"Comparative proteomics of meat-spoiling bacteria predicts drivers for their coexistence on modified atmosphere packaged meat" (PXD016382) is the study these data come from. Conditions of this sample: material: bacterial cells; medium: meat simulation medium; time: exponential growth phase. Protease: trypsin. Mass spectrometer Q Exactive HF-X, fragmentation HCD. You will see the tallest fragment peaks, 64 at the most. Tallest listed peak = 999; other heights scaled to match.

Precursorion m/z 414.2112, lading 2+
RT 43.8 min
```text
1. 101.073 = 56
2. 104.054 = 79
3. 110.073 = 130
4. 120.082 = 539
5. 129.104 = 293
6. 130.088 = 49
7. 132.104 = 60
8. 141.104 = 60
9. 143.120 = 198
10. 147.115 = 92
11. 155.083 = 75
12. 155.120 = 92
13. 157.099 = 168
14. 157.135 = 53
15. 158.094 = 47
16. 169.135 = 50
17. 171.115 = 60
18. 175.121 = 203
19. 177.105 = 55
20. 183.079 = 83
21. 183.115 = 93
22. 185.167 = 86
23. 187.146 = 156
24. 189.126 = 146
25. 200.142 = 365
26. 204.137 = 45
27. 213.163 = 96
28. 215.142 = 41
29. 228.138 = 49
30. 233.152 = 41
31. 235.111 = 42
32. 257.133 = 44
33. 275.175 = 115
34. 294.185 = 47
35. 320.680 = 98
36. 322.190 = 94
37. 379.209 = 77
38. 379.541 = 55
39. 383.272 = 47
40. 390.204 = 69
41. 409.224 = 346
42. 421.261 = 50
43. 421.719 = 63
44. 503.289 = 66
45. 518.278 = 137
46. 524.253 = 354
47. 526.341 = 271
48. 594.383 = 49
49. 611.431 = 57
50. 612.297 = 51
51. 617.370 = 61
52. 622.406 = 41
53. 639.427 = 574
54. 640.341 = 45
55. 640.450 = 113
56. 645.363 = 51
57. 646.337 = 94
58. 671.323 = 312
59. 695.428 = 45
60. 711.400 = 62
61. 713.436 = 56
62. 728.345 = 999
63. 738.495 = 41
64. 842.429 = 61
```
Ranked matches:
- VGFDSFR - 0.99
Mods: none | Precursor error: +12.7 ppm | Backbone bonds with an ion: 6 of 6 | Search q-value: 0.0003 | Precursor neutral mass: 826.408 Da
Assigned peaks:
mz,ion
120.082,imm(F)
129.104,a2
157.099,b2
158.094,y1-17
175.121,y1
235.111,SF internal
322.190,y2
409.224,y3
524.253,y4
671.323,y5
728.345,y6
Probable second peptide in the scan: NIGIMAHIDAGK (3+), giving y1 147.115, y2 204.137, b2 228.138, y3 275.175, y4 390.204, y5 503.289, y8 842.429